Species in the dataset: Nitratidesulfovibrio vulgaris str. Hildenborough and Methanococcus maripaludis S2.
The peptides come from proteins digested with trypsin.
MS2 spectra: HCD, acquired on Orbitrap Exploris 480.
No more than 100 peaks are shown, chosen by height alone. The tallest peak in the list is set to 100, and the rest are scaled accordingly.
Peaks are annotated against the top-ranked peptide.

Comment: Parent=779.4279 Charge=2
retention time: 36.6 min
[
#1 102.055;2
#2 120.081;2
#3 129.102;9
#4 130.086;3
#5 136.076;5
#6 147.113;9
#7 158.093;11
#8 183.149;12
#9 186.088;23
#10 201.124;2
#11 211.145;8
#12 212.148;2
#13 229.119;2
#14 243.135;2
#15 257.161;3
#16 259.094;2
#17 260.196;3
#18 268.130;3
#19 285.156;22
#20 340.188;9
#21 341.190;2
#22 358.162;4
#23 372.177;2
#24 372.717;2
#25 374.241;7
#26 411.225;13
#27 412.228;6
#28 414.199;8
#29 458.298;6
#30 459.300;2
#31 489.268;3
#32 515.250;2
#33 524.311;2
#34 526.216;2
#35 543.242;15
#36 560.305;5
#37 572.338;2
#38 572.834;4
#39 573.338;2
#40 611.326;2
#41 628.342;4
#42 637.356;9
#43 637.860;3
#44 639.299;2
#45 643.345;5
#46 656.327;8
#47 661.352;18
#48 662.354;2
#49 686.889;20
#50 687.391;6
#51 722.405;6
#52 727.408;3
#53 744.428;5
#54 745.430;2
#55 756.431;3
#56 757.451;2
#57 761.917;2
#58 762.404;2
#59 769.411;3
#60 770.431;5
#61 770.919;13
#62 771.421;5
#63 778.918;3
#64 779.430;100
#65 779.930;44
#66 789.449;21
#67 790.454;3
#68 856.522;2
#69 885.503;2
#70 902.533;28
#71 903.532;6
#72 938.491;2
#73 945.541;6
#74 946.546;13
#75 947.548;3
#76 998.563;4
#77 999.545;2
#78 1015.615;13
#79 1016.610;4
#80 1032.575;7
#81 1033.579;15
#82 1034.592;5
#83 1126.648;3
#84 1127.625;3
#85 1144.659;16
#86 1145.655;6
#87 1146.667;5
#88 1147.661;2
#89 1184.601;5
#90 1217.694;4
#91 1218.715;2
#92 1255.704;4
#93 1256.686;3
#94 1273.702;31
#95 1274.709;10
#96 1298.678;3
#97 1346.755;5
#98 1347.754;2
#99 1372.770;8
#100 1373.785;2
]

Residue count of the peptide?
14 amino acid residues.

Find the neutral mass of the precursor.
The expression (m/z − 1.00728) × 2 evaluates to 1556.841 Da.

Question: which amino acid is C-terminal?
Lysine [K].

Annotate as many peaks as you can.
779.430 parent++; 779.930 parent++ 13C; 1273.702 y11; 902.533 y8; 186.088 b2; 285.156 b3; 789.449 y7; 686.889 y12++; 661.352 y6; 1144.659 y10; 543.242 b5; 1015.615 y9; 770.919 parent-NH3++; 158.093 a2; 1274.709 y11 13C; 129.102 y1-H2O; 147.113 y1; 637.356 y11++; 656.327 b6; 1372.770 y12; 414.199 b4; 374.241 y3; 687.391 y12++ 13C; 1145.655 y10 13C; 903.532 y8 13C; 722.405 y13++; 560.305 y5; 1146.667 y10 13C2; 770.431 parent-H2O++; 771.421 parent-NH3++ 13C; 643.345 y6-H2O; 358.162 int VEE; 998.563 b9; 1016.610 y9 13C; 572.834 y10++; 489.268 y4; 637.860 y11++ 13C; 790.454 y7 13C; 260.196 y2; 130.086 y1-NH3; 1127.625 y10-NH3; 268.130 b3-NH3; 257.161 a3; 1256.686 y11-NH3; 769.411 b7; 1126.648 y10-H2O; 372.177 int EEI; 639.299 b6-NH3; 573.338 y10++ 13C; 526.216 b5-NH3; 1373.785 y12 13C; 1147.661 y10 13C3; 515.250 a5; 885.503 y8-NH3; 259.094 int EE; 229.119 int VE; 201.124 int VE-CO; 662.354 y6 13C; 102.055 imm. E; 243.135 int EI

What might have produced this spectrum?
{"NAVEEIIKTADNLK": "confident"}

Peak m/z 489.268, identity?
m/z 489.268: y4, the last 4 residues (DNLK), charge 1+.